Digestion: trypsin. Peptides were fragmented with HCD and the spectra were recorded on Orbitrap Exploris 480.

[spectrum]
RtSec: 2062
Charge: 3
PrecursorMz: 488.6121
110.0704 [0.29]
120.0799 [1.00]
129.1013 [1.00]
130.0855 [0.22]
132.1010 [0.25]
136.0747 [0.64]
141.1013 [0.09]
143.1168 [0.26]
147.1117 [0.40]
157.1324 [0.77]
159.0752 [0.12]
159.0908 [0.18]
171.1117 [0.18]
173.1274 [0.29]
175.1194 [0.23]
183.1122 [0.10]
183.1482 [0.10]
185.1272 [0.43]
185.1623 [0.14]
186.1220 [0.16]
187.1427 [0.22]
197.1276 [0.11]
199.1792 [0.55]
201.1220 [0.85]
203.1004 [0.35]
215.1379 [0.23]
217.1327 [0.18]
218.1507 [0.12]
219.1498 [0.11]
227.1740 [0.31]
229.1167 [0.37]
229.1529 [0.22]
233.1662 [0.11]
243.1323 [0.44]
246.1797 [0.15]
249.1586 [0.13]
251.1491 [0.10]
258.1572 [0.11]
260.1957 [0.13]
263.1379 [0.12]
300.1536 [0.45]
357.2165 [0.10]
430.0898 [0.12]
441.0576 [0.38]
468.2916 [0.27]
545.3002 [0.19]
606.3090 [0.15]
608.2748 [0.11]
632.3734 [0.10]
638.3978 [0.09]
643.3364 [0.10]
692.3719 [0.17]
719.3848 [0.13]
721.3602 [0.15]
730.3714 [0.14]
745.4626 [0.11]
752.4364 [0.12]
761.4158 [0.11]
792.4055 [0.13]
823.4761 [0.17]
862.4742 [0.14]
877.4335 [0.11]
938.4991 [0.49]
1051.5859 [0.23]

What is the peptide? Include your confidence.
IADIIDANAVHLAK
Confidence: 0.99

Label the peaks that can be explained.
110.0704 [imm(H)] | 129.1013 [y1-H2O] | 130.0855 [y1-NH3] | 147.1117 [y1] | 157.1324 [a2] | 185.1272 [b2] | 201.1220 [y2-NH3] | 218.1507 [y2] | 300.1536 [b3] | 468.2916 [y4] | 638.3978 [y6] | 752.4364 [y7] | 823.4761 [y8] | 938.4991 [y9] | 1051.5859 [y10]

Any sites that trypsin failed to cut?
It has none.